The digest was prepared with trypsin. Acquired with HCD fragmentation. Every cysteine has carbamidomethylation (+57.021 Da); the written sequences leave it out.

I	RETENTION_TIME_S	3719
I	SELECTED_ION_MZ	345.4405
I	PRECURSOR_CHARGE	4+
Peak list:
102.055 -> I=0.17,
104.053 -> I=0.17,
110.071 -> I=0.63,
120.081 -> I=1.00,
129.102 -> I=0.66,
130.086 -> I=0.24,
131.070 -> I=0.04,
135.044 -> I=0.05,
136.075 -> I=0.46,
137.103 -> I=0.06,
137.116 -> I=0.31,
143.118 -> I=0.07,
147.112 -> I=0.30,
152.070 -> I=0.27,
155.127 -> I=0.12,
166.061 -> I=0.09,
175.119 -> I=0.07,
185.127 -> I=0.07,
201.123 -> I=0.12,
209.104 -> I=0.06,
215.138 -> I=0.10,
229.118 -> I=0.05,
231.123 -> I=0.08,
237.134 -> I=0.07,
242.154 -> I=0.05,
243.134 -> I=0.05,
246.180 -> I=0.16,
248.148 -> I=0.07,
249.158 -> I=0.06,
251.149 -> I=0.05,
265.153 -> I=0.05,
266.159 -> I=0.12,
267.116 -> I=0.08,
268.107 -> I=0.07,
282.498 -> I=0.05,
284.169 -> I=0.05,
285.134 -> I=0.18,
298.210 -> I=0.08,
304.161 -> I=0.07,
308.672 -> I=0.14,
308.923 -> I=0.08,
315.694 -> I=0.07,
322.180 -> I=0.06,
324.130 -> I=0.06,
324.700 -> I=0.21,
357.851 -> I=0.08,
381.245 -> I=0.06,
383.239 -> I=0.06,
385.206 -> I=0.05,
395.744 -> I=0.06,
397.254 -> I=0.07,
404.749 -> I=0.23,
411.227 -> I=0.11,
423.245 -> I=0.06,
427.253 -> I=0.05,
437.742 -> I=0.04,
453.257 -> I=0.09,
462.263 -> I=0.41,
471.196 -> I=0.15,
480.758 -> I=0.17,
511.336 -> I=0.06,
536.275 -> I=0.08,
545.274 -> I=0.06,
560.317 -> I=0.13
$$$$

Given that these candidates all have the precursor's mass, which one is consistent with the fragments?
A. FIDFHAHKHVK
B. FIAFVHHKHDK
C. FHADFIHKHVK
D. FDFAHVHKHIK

C: FHADFIHKHVK.

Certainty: 99%
Marked peaks: imm(H) at 110.071, imm(F) at 120.081, y1-18 at 129.102, y1-17 at 130.086, y1 at 147.112, y2 at 246.180, b2 at 285.134, y10(4+) at 308.672, y10(4+) M+1 at 308.923, HAD internal at 324.130, y5(2+) at 324.700, y6(2+) at 381.245, y3 at 383.239, y10(3+) at 411.227, b4 at 471.196, y4 at 511.336